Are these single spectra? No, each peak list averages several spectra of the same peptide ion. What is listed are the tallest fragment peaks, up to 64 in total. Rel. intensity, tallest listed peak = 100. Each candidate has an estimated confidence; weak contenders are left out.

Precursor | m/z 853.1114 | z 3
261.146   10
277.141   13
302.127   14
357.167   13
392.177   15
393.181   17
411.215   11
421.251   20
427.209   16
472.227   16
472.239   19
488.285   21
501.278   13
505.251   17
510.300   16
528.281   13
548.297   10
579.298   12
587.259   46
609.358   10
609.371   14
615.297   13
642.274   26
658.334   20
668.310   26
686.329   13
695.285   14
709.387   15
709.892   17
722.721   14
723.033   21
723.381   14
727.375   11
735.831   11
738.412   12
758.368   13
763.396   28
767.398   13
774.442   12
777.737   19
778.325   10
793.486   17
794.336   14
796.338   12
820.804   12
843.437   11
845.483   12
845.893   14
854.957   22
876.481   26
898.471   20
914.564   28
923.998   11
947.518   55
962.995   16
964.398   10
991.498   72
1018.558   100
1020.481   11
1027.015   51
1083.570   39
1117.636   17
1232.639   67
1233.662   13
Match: DLYLAGESYAGHYVPQLAHAILR
Match confidence: good, 90%
Formula: C118H177N31O33
Calculated monoisotopic mass: 2556.3125 Da
Share of listed intensity explained: 27%
Backbone bonds with an ion: 10 of 22
Stretches of unproven order: D1-Y3, Y9-G11, H12-Y13, V14-Q16, L17-A18, H19-R23
Annotated peaks: 392.18 b3, 501.28 y9-NH3++, 505.25 b4, 609.37 y5, 615.30 b6-H2O, 709.39 y12++, 709.89 y12++ iso1, 793.49 y7, 854.96 y15++, 898.47 y16++, 963.00 y17++, 991.50 y18++, 1027.02 y19++, 1083.57 y20++, 1117.64 y10

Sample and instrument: In terms of species, the sample is from Zea mays. Precursor fragmentation: CID.